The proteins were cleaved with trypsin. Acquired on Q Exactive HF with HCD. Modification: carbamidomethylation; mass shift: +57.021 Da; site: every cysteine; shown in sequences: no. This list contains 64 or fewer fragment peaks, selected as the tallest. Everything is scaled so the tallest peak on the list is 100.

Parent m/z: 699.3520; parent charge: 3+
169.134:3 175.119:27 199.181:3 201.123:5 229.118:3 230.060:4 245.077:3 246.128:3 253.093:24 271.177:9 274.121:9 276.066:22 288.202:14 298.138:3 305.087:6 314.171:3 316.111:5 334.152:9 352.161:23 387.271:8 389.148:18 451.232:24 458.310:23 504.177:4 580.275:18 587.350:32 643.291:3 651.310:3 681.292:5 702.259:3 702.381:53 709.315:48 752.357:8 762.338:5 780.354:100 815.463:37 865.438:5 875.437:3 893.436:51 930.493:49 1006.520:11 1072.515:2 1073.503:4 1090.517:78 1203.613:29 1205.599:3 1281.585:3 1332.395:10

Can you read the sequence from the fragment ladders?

Precursor neutral mass is 2095.034 Da (m/z 699.3520, charge state 3+).

y series, read from the C-terminus, starting from water plus a proton (19.018):
y1 175.119: +156.101 = R
y2 288.202: +113.083 = L/I
y3 387.271: +99.069 = V
y4 458.310: +71.039 = A
y5 587.350: +129.040 = E
y6 702.381: +115.031 = D
y7 815.463: +113.082 = L/I
y8 930.493: +115.030 = D
y9 1090.517: +160.024 = C(+57.02)
y10 1203.613: +113.096 = L/I
Final y -> MH+: 892.43 = a gap of unknown composition

The b series is read from the N-terminus and starts from a proton (1.007):
b2 253.093: +252.086 = perhaps D + H (order unknown)
b3 352.161: +99.068 = V
b4 451.232: +99.071 = V
b5 580.275: +129.043 = E
b6 709.315: +129.040 = E
b7 780.354: +71.039 = A
b8 893.436: +113.082 = L/I
b9 1006.520: +113.084 = L/I
b11 1281.585: +275.065 = perhaps C(+57.02) + D (order unknown)

Sequence with mass gaps: <gap 252.086>VVEEALLCDLDEAVLR. Any L could be I.

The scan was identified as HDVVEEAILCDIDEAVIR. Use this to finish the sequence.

HD accounts for the 252.086 gap (calc. 252.086).
Calculated mass 2095.026 Da; observed 2095.034 Da.

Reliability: 0.99
Identified fragments: 175.119 -> y1, 201.123 -> internal VE-CO, 229.118 -> internal VE, 245.077 -> internal DE, 246.128 -> internal LC-CO, 253.093 -> b2, 271.177 -> y2-NH3, 274.121 -> internal LC, 276.066 -> internal CD, 288.202 -> y2, 314.171 -> internal DVV, 334.152 -> b3-H2O, 352.161 -> b3, 387.271 -> y3, 389.148 -> internal LCD, 451.232 -> b4, 458.310 -> y4, 504.177 -> internal CDID, 580.275 -> b5, 587.350 -> y5, 702.381 -> y6, 709.315 -> b6, 752.357 -> a7, 762.338 -> b7-H2O, 780.354 -> b7, 815.463 -> y7, 865.438 -> a8, 875.437 -> b8-H2O, 893.436 -> b8, 930.493 -> y8, 1006.520 -> b9, 1072.515 -> y9-H2O, 1073.503 -> y9-NH3, 1090.517 -> y9, 1203.613 -> y10, 1281.585 -> b11